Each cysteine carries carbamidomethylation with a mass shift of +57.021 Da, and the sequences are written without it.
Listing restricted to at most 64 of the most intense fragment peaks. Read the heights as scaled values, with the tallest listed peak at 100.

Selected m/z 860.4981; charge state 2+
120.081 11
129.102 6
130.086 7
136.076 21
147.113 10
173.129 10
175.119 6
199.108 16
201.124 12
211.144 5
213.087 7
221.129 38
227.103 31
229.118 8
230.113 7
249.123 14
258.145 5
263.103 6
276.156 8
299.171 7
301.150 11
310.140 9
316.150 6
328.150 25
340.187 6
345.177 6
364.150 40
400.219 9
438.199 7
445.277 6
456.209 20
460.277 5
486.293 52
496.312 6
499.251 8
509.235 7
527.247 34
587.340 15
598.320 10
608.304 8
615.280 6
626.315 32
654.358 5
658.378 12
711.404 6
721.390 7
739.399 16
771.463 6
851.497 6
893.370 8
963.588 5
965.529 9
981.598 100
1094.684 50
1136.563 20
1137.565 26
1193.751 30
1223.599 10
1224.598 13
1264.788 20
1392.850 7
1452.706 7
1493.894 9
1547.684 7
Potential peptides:
- PETQAVLPLLATPLEK - 99%
Modifications: none
Molecular formula: C79H134N18O24
Calculated monoisotopic mass: 1718.9818 Da
Precursor mass error: -0.1 ppm
Intensity explained: 67%
Cleavages seen: 12 of 15
From protein: Phosphoribosylamine--glycine ligase (purD, P74232)
Location: 289-304
Cleavage: one end was not made by the enzyme
Identified fragments: 147.113 y_1 +K | 276.156 y_2 +E | 486.293 y_4 +PL | 587.340 y_5 +T | 658.378 y_6 +A | 771.463 y_7 +L | 981.598 y_9 +PL | 1094.684 y_10 +L | 1193.751 y_11 +V | 1264.788 y_12 +A | 1392.850 y_13 +Q | 1493.894 y_14 +T | 227.103 b_2 +PE | 328.150 b_3 +T | 456.209 b_4 +Q | 527.247 b_5 +A | 626.315 b_6 +V | 739.399 b_7 +L | 129.102 y_1-H2O | 130.086 y_1-NH3 | 258.145 y_2-H2O | 963.588 y_9-H2O | 310.140 b_3-H2O | 438.199 b_4-H2O | 509.235 b_5-H2O | 608.304 b_6-H2O | 721.390 b_7-H2O | 199.108 a_2 | 499.251 a_5 | 598.320 a_6 | 711.404 a_7 | 851.497 p-H2O²⁺ | 211.144 internal LP | 230.113 internal TQ | 299.171 internal QAV | 301.150 internal TQA | 340.187 internal PLE | 400.219 internal TQAV | 496.312 internal PLLAT

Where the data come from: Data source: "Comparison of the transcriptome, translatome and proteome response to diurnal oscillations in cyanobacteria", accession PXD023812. Organism: Synechocystis sp. PCC 6803 substr. GT-I. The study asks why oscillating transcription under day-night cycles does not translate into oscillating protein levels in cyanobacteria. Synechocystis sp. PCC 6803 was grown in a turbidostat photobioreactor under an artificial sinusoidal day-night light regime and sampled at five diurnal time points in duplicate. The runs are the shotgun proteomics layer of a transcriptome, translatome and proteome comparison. Sample conditions: strain: PCC 6803 substrain GT-I; material: cells; medium: BG-11; setting: turbidostat photobioreactor, artificial day-night light regime, 7% CO2. The digesting enzyme was trypsin. MS/MS on Q Exactive HF, fragmentation by HCD.